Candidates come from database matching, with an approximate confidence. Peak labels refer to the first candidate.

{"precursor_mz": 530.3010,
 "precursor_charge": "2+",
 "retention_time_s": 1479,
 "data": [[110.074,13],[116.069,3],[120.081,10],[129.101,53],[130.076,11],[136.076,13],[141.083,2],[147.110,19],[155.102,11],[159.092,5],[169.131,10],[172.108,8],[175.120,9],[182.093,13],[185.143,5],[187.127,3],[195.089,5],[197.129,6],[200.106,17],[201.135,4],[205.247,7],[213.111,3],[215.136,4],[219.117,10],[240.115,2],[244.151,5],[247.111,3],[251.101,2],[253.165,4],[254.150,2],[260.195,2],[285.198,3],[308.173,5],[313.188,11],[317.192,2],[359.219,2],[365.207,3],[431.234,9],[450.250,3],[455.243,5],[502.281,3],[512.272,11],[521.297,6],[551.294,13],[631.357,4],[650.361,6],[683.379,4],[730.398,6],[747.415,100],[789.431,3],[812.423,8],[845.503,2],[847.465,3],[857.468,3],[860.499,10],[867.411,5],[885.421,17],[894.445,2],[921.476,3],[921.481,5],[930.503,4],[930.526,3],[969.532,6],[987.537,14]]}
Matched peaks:
ion	m/z
Imm-F	120.081
a2	172.108
y1	175.120
b2-H2O	182.093
b2	200.106
b3	313.188
y6-H2O^2	365.207
y3	450.250
p-H2O^2	521.297
y4	551.294
y5	650.361
y6	747.415
y7	860.499
Best hit: QAIPVTFQR
Confidence: 99%
Lower-ranked matches: none close
Calculated mass: 1058.5873 Da
Mass error: +0.2 ppm
Explained intensity: 38%
Bond coverage: 6 of 8
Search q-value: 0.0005
Neutral mass: 1058.587 Da

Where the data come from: The protease here was trypsin.